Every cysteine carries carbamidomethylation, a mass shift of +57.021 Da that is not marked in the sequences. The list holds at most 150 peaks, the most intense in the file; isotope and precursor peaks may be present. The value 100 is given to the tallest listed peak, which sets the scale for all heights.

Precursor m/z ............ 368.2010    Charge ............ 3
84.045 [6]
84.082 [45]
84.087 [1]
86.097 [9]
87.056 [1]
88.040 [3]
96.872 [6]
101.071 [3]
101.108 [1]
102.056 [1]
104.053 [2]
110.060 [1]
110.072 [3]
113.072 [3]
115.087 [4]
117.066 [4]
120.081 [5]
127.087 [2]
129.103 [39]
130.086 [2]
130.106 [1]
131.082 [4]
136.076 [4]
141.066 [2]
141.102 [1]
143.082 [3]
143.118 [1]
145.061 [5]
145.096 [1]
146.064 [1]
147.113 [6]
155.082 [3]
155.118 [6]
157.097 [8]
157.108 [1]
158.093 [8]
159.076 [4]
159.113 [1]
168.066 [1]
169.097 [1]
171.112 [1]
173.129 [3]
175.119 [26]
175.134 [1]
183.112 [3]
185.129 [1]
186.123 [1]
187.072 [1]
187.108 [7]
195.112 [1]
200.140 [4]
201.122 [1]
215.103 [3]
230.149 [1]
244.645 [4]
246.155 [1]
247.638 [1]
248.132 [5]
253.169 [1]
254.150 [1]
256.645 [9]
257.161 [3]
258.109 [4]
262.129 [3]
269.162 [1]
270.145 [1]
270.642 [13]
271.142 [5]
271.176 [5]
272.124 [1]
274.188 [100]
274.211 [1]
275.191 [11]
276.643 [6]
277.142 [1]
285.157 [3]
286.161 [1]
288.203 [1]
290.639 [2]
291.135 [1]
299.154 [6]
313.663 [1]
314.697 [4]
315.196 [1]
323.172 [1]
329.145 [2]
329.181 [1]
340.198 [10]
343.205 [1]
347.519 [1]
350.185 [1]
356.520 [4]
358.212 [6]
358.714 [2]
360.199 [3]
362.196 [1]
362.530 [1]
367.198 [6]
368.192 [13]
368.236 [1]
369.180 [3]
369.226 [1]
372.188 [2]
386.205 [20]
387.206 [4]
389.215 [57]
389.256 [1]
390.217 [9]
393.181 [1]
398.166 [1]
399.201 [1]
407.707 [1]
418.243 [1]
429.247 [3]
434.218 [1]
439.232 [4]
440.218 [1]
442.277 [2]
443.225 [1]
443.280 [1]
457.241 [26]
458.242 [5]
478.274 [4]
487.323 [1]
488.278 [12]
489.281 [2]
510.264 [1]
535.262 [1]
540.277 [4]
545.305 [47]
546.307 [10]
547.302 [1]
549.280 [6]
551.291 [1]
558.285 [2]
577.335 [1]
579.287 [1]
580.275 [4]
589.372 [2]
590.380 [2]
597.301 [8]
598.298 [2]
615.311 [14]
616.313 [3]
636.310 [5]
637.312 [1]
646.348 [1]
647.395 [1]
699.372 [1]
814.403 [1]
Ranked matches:
1. KAADATGVDVR - secure
Monoisotopic mass: 1101.5778 Da
Mass error: +3.0 ppm
Observed mass: 1101.581 Da
What each peak is: 84.08 K-NH3 immonium | 88.04 D immonium | 101.11 a1 | 115.09 int. AA-CO | 127.09 b3-H2O++ | 129.10 int. GV-CO | 130.11 int. GV-CO M+1 | 131.08 int. TG-CO | 141.07 int. TG-H2O | 143.08 int. AA | 157.10 int. GV | 157.11 y1-H2O | 158.09 y1-NH3 | 159.08 int. TG | 175.12 y1 | 183.11 b2-NH3 | 187.07 int. AD | 187.11 int. VD-CO | 195.11 y3++ | 200.14 b2 | 215.10 int. VD | 244.65 y4++ | 253.17 b3-H2O | 254.15 b3-NH3 | 257.16 y2-NH3 | 258.11 int. AAD | 270.64 b6-H2O++ | 271.14 b6-H2O++ M+1 | 271.18 b3 | 272.12 int. GVD | 274.19 y2 | 275.19 y2 M+1 | 299.15 b7-H2O++ | 329.15 int. AADA | 329.18 int. ATGV | 362.20 p-H2O+++ | 362.53 p-H2O+++ M+1 | 372.19 y3-NH3 | 386.21 b4 | 387.21 b4 M+1 | 389.22 y3 | 390.22 y3 M+1 | 407.71 y8-H2O++ | 429.25 a5 | 439.23 b5-H2O | 440.22 b5-NH3 | 443.23 y9-H2O++ | 457.24 b5 | 458.24 b5 M+1 | 488.28 y4 | 489.28 y4 M+1 | 540.28 b6-H2O | 545.31 y5 | 546.31 y5 M+1 | 558.29 b6 | 597.30 b7-H2O | 615.31 b7 | 616.31 b7 M+1 | 646.35 y6 | 699.37 y7-H2O | 814.40 y8-H2O

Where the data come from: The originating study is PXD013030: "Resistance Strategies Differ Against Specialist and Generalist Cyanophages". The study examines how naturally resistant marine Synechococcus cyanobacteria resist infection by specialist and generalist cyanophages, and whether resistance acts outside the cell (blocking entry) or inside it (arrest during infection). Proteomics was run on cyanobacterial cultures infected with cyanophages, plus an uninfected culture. The sample: organism: Synechococcus; treatment: cyanophage infection. The sample was digested using trypsin. The instrument in this experiment was Q Exactive; ions were fragmented by HCD.